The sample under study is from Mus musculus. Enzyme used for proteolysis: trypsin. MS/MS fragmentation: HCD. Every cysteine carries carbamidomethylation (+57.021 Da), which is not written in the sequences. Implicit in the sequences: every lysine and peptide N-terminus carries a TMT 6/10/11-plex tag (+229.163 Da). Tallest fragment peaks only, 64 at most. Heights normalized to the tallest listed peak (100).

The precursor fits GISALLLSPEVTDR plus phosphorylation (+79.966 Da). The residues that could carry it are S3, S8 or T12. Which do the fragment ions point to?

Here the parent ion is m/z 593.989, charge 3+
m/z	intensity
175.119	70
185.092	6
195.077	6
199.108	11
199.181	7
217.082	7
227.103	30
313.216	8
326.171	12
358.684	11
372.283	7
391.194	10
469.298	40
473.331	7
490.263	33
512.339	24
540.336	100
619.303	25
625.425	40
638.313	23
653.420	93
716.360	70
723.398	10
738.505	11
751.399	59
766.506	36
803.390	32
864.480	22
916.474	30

The site that agrees with b(5) at 751.399, y(7) at 803.390 and y(8) at 916.474 is S3 and not S8. Localization to S3 is in line with y(4) at 490.263, y(6) at 716.360 and b(5) at 751.399; localization to T12 is not. Position of the modification: S3. Written out: GIS(+79.97)ALLLSPEVTDR.

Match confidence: almost certain
Peak labels: y(1) (175.119); int SP (185.092); int PE-CO (199.108); int TD (217.082); int PE (227.103); int PEV (326.171); y(6)++ (358.684); a(2) (372.283); y(3) (391.194); b(3)-H3PO4 (469.298); y(4) (490.263); b(4)-H3PO4 (540.336); y(5) (619.303); b(4) (638.313); b(5)-H3PO4 (653.420); y(6) (716.360); a(5) (723.398); b(5) (751.399); b(6)-H3PO4 (766.506); y(7) (803.390); b(6) (864.480); y(8) (916.474)